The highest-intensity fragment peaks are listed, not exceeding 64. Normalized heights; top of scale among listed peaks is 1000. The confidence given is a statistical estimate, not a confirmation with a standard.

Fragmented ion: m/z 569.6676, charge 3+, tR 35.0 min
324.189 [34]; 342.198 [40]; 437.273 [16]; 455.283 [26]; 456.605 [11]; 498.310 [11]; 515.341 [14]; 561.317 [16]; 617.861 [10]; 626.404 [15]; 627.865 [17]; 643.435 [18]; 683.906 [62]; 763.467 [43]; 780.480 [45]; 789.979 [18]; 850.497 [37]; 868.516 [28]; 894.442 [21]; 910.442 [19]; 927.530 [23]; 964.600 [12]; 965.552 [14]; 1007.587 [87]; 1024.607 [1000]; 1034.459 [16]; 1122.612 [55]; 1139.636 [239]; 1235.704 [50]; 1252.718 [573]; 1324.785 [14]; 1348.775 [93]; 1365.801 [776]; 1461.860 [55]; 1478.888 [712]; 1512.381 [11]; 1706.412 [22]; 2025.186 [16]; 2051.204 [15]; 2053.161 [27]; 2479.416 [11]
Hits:
#1 EVILIDPFHKAIRR: almost certain, 99%
Elemental formula: C79H131N23O19
Share of listed intensity explained: 91%
Cleavages seen: 8 of 13
Source protein: Large ribosomal subunit protein eL15 (RPL15, P61313)
Taxon: Homo sapiens
Peak annotations:
mz,ion
324.189,b3-H2O
342.198,b3
437.273,b4-H2O
455.283,b4
498.310,y4-NH3
515.341,y4
561.317,y9-H2O²⁺
617.861,y10-H2O²⁺
626.404,y5-NH3
643.435,y5
763.467,y6-NH3
780.480,y6
1007.587,y8-NH3
1024.607,y8
1122.612,y9-NH3
1139.636,y9
1235.704,y10-NH3
1252.718,y10
1348.775,y11-NH3
1365.801,y11
1461.860,y12-NH3
1478.888,y12

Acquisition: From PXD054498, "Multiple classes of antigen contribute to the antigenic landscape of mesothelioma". Material from Homo sapiens was analysed. Sample conditions: material: pleural effusion cells; clinical group: epithelioid malignant pleural mesothelioma; extract: HLA class I peptides (W6/32 immunoprecipitation). The peptides went into the measurement without being digested by a protease. Analysis was carried out on Bruker Daltonics timsTOF series.